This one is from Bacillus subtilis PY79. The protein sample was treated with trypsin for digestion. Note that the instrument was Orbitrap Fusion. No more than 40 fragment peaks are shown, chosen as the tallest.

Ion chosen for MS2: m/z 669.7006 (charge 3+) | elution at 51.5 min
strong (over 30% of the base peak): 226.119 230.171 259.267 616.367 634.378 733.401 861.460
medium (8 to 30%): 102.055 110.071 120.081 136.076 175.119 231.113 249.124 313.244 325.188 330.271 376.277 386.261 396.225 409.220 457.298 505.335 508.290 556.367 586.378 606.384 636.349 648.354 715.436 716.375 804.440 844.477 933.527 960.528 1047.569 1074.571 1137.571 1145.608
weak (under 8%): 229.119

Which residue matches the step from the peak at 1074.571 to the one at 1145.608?
The match is alanine (A): gap 71.037, residue mass 71.037.

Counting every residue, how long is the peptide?
The peptide has 16 residues.

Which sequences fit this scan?
EFK[TMT6plex]VEANVGAPQVAYR
Assignment confidence: confident, 99%

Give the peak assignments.
y1 = 175.12, y3 = 409.22, y4 = 508.29, y5 = 636.35, y6 = 733.40, y7 = 804.44, y8 = 861.46, y9 = 960.53, y10 = 1074.57, y11 = 1145.61, b3 = 634.38, b6 = 933.53, b7 = 1047.57, y6-NH3 = 716.38, b3-H2O = 616.37, b4-H2O = 715.44, b5-H2O = 844.48, a1 = 102.06, a2 = 249.12, a3 = 606.38, internal PQ = 226.12, internal VE = 229.12, internal PQV = 325.19, internal APQV = 396.23, internal FK[TMT6plex] = 505.34, internal K[TMT6plex]VE = 586.38, F immonium = 120.08, Y immonium = 136.08, tag ion = 230.17

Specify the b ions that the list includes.
b3, b6 and b7.

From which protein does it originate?
Elongation factor G (fusA, P80868), residues 467 to 482.

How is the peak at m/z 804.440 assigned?
mz=804.440; ion=y7; description=the last 7 residues (APQVAYR), charge 1+